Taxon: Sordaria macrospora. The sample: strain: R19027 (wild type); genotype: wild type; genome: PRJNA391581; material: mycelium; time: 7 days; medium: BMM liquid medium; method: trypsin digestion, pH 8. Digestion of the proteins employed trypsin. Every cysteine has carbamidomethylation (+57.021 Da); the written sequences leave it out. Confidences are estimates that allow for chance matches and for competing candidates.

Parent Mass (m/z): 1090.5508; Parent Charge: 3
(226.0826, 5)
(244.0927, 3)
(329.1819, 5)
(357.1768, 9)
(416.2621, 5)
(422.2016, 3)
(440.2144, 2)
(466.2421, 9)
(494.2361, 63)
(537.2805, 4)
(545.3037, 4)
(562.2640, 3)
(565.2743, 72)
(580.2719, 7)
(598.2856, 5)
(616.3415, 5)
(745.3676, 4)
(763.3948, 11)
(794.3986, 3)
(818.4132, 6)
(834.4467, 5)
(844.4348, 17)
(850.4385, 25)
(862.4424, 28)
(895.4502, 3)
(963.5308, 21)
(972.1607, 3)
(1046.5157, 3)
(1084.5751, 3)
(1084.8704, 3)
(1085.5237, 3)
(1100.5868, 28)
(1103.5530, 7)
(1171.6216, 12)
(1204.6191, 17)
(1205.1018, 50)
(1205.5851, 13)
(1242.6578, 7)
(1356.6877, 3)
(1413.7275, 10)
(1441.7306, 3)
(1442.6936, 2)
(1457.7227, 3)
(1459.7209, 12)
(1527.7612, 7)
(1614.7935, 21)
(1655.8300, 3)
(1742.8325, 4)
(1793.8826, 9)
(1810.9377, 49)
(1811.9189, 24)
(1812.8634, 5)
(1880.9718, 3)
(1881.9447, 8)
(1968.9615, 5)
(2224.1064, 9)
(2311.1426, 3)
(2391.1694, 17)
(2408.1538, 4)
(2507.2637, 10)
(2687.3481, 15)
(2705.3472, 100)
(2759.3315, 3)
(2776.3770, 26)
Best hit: [Acetyl]-SNLHAPTVPSGPTSAPVSNGNAAHLSFAELQR
Match probability: 99%
PTMs: acetylation on the N-terminus
Theoretical neutral mass: 3268.6225 Da
Precursor error: +2.5 ppm
Intensity explained: 84%
Bonds covered: 24 of 31
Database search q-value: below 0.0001
Protein's organism: Sordaria macrospora
Peak annotations: 416.2621 y3 +LQR | 545.3037 y4 +E | 616.3415 y5 +A | 763.3948 y6 +F | 850.4385 y7 +S | 963.5308 y8 +L | 1100.5868 y9 +H | 1171.6216 y10 +A | 1242.6578 y11 +A | 1356.6877 y12 +N | 1413.7275 y13 +G | 1527.7612 y14 +N | 1614.7935 y15 +S | 1810.9377 y17 +PV | 1881.9447 y18 +A | 1968.9615 y19 +S | 2224.1064 y22 +GPT | 2311.1426 y23 +S | 2408.1538 y24 +P | 1204.6191 y24++ | 2705.3472 y27 +PTV | 2776.3770 y28 +A | 244.0927 b2 +[Acetyl]-SN | 357.1768 b3 +L | 494.2361 b4 +H | 565.2743 b5 +A | 862.4424 b8 +PTV | 1046.5157 b10 +PS | 1103.5530 b11 +G | 1459.7209 b15 | 1655.8300 b17 +PV | 1085.5237 b23++ | 2507.2637 b26 +HLS | 1793.8826 y17-NH3 | 2391.1694 y24-NH3 | 2687.3481 y27-H2O | 2759.3315 y28-NH3 | 226.0826 b2-H2O | 745.3676 b7-H2O | 844.4348 b8-H2O | 1441.7306 b15-H2O | 1442.6936 b15-NH3 | 329.1819 a3 | 466.2421 a4 | 537.2805 a5 | 834.4467 a8 | 1084.8704 p-NH3+++ | 440.2144 internal PSGPT